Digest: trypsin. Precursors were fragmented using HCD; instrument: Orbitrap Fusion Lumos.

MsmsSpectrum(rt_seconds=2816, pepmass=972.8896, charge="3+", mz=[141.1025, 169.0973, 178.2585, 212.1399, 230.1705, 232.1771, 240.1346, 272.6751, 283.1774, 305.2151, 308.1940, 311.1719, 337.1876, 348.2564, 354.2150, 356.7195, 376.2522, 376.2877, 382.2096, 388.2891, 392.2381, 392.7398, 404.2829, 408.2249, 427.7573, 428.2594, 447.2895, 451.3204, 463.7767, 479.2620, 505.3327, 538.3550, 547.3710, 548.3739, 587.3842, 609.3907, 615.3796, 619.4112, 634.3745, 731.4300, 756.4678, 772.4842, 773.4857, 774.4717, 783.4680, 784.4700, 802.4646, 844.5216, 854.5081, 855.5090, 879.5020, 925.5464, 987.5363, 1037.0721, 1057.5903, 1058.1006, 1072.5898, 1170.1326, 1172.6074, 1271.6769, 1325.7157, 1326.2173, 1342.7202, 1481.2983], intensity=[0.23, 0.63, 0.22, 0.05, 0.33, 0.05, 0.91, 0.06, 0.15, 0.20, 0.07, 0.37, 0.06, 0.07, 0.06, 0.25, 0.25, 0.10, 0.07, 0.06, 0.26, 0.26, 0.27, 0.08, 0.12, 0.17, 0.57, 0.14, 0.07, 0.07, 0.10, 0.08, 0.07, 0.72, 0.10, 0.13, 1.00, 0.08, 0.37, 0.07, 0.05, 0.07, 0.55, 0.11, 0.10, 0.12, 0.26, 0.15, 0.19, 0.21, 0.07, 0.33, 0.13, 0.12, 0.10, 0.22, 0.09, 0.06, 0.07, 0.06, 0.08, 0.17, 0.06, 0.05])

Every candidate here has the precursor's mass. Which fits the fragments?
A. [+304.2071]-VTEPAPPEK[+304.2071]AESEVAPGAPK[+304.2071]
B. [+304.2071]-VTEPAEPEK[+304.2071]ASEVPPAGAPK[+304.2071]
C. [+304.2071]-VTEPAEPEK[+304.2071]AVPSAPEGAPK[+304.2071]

Option A.

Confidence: 99%
Assignments: cleaved tag at 305.2151, a(1) at 376.2877, b(1) at 404.2829, y(1) at 451.3204, b(2) at 505.3327, y(2) at 548.3739, y(3) at 619.4112, b(3) at 634.3745, b(4) at 731.4300, y(5) at 773.4857, a(5) at 774.4717, b(5) at 802.4646, y(6) at 844.5216, b(11)++ at 879.5020, b(13)++ at 987.5363, b(14)++ at 1037.0721, y(15)++ at 1058.1006, b(15)++ at 1072.5898, y(10)-NH3 at 1271.6769, y(11)-NH3 at 1342.7202